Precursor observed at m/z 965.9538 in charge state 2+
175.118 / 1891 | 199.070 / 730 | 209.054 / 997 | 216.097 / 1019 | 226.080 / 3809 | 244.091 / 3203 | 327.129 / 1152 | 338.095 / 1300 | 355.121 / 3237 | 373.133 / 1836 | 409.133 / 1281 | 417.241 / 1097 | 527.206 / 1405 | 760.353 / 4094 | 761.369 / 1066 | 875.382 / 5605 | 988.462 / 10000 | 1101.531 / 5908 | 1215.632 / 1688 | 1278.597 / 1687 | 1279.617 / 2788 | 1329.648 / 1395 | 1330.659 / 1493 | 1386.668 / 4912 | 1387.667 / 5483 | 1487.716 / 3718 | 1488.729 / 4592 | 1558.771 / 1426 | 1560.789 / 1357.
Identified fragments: {"175.12": "y1", "417.24": "y3", "760.35": "y6", "875.38": "y7", "988.46": "y8", "1101.53": "y9", "1329.65": "y11", "1386.67": "y12", "1487.72": "y13", "1558.77": "y14", "244.09": "b2", "373.13": "b3", "226.08": "b2-H2O", "355.12": "b3-H2O", "527.21": "b5-H2O", "216.10": "a2", "1330.66": "y11 13C", "1387.67": "y12 13C", "1488.73": "y13 13C"}
Rank 1: ENEATGDLILDNNDIER
Confidence in the match: 99%
Bonds covered: 11 of 16
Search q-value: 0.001
Order not shown by the fragments: E1-N2, D7-L8, N12-D14, I15-E16

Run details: The peptides come from proteins digested with trypsin. Instrument of acquisition: Q Exactive.